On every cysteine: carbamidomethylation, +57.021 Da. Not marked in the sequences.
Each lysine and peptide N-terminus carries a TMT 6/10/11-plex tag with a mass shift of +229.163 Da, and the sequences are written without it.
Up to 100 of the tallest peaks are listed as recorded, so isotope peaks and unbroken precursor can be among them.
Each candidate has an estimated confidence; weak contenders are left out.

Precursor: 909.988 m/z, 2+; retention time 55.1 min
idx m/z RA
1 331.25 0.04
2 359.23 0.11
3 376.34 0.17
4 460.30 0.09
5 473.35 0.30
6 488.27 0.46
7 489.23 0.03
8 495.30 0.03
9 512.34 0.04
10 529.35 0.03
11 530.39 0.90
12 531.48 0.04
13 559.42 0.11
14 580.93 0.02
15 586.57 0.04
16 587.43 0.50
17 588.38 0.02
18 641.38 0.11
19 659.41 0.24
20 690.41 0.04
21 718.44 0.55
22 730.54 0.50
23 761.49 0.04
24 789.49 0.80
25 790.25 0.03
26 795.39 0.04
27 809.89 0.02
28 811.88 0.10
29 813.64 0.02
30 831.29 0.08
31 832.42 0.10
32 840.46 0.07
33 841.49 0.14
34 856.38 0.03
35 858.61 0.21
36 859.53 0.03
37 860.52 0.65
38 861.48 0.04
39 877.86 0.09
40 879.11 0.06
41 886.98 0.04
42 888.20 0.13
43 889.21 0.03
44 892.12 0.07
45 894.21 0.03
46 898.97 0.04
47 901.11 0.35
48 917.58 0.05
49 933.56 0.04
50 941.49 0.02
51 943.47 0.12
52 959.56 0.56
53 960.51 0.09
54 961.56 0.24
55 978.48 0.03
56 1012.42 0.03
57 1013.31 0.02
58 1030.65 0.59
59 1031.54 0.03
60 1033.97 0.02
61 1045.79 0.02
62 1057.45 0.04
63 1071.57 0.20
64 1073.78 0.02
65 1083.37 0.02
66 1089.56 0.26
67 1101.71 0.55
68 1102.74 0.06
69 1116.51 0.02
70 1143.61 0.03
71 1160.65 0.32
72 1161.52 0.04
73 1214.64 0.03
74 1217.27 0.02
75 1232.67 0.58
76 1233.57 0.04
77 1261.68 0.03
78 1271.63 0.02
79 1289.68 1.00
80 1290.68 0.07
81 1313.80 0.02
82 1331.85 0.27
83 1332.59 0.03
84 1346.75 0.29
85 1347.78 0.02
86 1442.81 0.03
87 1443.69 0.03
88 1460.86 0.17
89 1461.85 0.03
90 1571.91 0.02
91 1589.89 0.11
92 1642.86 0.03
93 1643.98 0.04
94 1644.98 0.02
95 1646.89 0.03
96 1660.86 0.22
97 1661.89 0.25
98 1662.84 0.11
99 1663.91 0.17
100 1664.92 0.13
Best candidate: EEVMAATQAEGPK
Confidence: high, 99%
Modified residues: only the fixed ones; Monoisotopic mass: 1817.9599 Da; Share of listed intensity explained: 83%; Bond coverage: 12 of 12; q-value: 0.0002; Protein match: Peptidylprolyl isomerase domain and WD repeat-containing protein 1 (PPWD1, Q96BP3); Species: Homo sapiens
Assigned peaks: 331.25 a1 | 359.23 b1 | 376.34 y1 | 460.30 a2 | 473.35 y2 | 488.27 b2 | 489.23 b2 iso1 | 512.34 y3-H2O | 530.39 y3 | 531.48 y3 iso1 | 559.42 a3 | 587.43 b3 | 588.38 b3 iso1 | 641.38 y4-H2O | 659.41 y4 | 690.41 a4 | 718.44 b4 | 730.54 y5 | 761.49 a5 | 789.49 b5 | 840.46 y6-H2O | 841.49 y6-NH3 | 858.61 y6 | 859.53 y6 iso1 | 860.52 b6 | 861.48 b6 iso1 | 901.11 precursor-H2O++ | 933.56 a7 | 941.49 y7-H2O | 943.47 b7-H2O | 959.56 y7 | 960.51 y7 iso1 | 961.56 b7 | 1030.65 y8 | 1031.54 y8 iso1 | 1071.57 b8-H2O | 1089.56 b8 | 1101.71 y9 | 1102.74 y9 iso1 | 1143.61 b9-NH3 | 1160.65 b9 | 1161.52 b9 iso1 | 1214.64 y10-H2O | 1232.67 y10 | 1233.57 y10 iso1 | 1261.68 a10 | 1271.63 b10-H2O | 1289.68 b10 | 1290.68 b10 iso1 | 1313.80 y11-H2O | 1331.85 y11 | 1346.75 b11 | 1347.78 b11 iso1 | 1442.81 y12-H2O | 1460.86 y12 | 1461.85 y12 iso1

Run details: Material from Homo sapiens was analysed. The proteins were cleaved with trypsin. Instrument: Orbitrap Fusion Lumos, CID. The fragment scans are low resolution (about ±0.5 m/z).